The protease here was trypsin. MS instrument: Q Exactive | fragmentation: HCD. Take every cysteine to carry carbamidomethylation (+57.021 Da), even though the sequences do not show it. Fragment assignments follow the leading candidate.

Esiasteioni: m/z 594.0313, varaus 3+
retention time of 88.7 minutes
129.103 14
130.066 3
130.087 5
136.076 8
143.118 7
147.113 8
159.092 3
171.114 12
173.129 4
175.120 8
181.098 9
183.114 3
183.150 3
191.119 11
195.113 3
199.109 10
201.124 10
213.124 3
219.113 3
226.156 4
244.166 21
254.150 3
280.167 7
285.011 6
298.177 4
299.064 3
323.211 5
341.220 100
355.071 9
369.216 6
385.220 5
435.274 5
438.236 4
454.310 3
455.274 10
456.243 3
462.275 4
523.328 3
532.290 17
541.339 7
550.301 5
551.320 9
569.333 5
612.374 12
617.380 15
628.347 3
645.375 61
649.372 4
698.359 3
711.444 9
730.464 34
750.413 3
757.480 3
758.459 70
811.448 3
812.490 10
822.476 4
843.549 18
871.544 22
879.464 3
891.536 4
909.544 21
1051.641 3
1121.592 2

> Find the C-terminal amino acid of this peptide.
Lysine [K].

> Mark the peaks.
129.103 is y1-H2O, 130.087 is y1-NH3, 147.113 is y1, 171.114 is y3++, 173.129 is int TV-CO, 181.098 is int PT-H2O, 183.114 is int TV-H2O, 195.113 is int PP, 199.109 is int PT, 201.124 is int TV, 226.156 is y2-H2O, 244.166 is y2, 298.177 is y6-NH3++, 323.211 is y3-H2O, 341.220 is y3, 369.216 is int PTVA, 385.220 is b3, 455.274 is y9++, 523.328 is y5-H2O, 532.290 is b4, 541.339 is y5, 569.333 is int PTVASL, 612.374 is y6, 617.380 is a5, 628.347 is b5-NH3, 645.375 is b5, 711.444 is y7, 730.464 is a6, 758.459 is b6, 812.490 is y8, 843.549 is a7, 871.544 is b7, 891.536 is y9-H2O, 909.544 is y9, 1051.641 is b9-H2O

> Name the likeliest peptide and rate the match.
{"RVEFLILPTVASLPPK": "99%"}

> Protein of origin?
Flagellar motor rotation protein MotB (MotB, Q1PZJ0, Kuenenia stuttgartiensis), residues 202 to 217.

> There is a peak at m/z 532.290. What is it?
The peak at m/z 532.290 is b4: the first 4 residues (RVEF), charge 1+.

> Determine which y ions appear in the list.
y1, y2, y3, y5, y6, y7, y8 and y9.

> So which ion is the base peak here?
That's y3 at m/z 341.220, in other words the last 3 residues (PPK), charge 1+.